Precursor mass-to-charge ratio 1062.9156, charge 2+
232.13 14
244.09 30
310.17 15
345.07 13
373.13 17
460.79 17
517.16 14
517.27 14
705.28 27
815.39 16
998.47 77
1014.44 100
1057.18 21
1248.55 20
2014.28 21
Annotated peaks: y2 (310.17) | y8 (1014.44) | y10 (1248.55) | b2 (244.09) | b3 (373.13)
Ranking: {"DQEEEMDYAPDDVYDYK": "fairly high"}
PTMs: none
Calculated mass: 2123.8154 Da
Bonds covered: 5 of 16
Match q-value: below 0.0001
Source protein: RNA polymerase II-associated factor 1 homolog (Paf1, Q8K2T8)
Protein positions: 274-290
Organism: Mus musculus
Measured neutral mass: 2123.817 Da
Order not shown by the fragments: D1-Q2, E4-D7, Y8-A9, P10-D15, Y16-K17

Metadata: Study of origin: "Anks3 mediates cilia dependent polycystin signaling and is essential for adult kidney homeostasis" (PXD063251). Biological source: Mus musculus. Conditions of this sample: strain: Pkd1 flox/flox; Pax8rtTA; TetOCre; material: primary kidney cell culture; extract: anti-Anks3 immunoprecipitate, 75 kDa gel band. The protease used was trypsin. The instrument in this experiment was Q Exactive Plus.